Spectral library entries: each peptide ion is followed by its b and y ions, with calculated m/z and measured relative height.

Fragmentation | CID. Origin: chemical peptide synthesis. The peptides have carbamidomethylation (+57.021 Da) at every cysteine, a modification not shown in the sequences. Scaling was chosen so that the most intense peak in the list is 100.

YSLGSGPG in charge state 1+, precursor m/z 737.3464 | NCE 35
230.114 8% y3
317.146 17% y4
364.187 2% b3
374.167 39% y5
421.208 5% b4
487.251 100% y6
508.240 34% b5
565.262 83% b6
574.283 8% y7
662.314 7% b7

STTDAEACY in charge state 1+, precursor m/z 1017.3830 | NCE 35
342.112 9% y2
405.162 3% b4
413.149 7% y3
476.199 8% b5
542.192 13% y4
605.241 36% b6
613.229 12% y5
676.278 62% b7
728.256 7% y6
829.303 16% y7
836.309 100% b8

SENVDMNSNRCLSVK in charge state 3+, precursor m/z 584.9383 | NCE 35
217.082 8% b2
331.125 3% b3
430.193 4% b4
482.256 1% y8(2+)
539.277 3% y9(2+)
545.220 2% b5
574.243 5% b10(2+)
604.797 7% y10(2+)
606.328 2% y5
662.311 36% y11(2+)
711.845 19% y12(2+)
768.867 100% y13(2+)
833.388 1% y14(2+)

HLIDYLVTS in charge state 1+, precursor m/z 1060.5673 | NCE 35
364.234 2% b3
479.261 7% b4
642.325 17% b5
755.409 41% b6
810.424 1% y7
854.477 100% b7
955.525 59% b8

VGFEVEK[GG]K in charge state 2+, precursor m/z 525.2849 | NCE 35
157.097 2% b2
304.166 12% b3
373.706 2% y5(2+)
389.251 52% y2
433.208 35% b4
447.240 100% y6(2+)
475.751 41% y7(2+)
518.293 44% y3
532.277 5% b5
617.362 96% y4
661.319 15% b6
746.404 58% y5
893.473 17% y6
903.457 15% b7
950.494 24% y7

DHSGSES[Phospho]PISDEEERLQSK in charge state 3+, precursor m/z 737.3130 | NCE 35
234.145 2% y2
253.093 25% b2
316.198 4% y5(2+)
340.125 5% b3
380.719 5% y6(2+)
445.241 4% y7(2+)
475.287 2% y4
484.179 2% b5
509.762 20% y8(2+)
567.275 5% y9(2+)
596.711 2% b11(2+)
610.791 18% y10(2+)
613.221 5% b6
631.389 5% y5
667.333 4% y11(2+)
715.860 100% y12(2+)
725.754 67% b13(2+)
760.431 4% y6
790.275 33% b14(2+)
799.359 7% y13(2+)
868.326 2% b15(2+)
889.474 4% y7
907.396 9% y15(2+)
924.868 2% b16(2+)
935.907 29% y16(2+)
979.423 44% y17(2+)
988.897 4% b17(2+)
990.356 4% b9
1018.516 4% y8
1032.413 2% b18(2+)
1133.543 4% y9
1192.415 4% b11
1220.575 5% y10
1430.712 2% y12